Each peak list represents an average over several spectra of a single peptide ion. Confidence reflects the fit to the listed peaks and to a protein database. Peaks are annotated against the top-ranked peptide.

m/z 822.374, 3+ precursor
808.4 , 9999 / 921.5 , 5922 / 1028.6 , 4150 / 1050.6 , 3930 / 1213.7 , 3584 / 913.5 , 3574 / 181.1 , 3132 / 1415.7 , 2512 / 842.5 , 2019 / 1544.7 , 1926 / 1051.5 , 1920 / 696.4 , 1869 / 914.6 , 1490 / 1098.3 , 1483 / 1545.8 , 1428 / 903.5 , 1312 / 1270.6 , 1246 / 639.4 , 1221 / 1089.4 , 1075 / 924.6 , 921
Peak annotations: 842.5 y7; 913.5 y8; 1028.6 y9; 1213.7 y11; 1415.7 y13; 1544.7 y14; 808.4 b7; 921.5 b8; 1050.6 b9; 1098.3 y20-H2O++; 903.5 b8-H2O; 914.6 y8 iso1; 1051.5 b9 iso1; 1545.8 y14 iso1
Suggested sequence: HDPESELIETTNADADHVTDQK
Confidence: 90%
PTMs: none | Monoisotopic mass: 2464.0990 Da | Intensity explained: 83% | Bonds covered: 7 of 21 | Residues the ladder does not order: H1-L7, N12-A13, D16-K22

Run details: Taxonomy: Zea mays. Fragmentation technique: HCD. Fragment masses are of low resolution, good to about 0.5 m/z.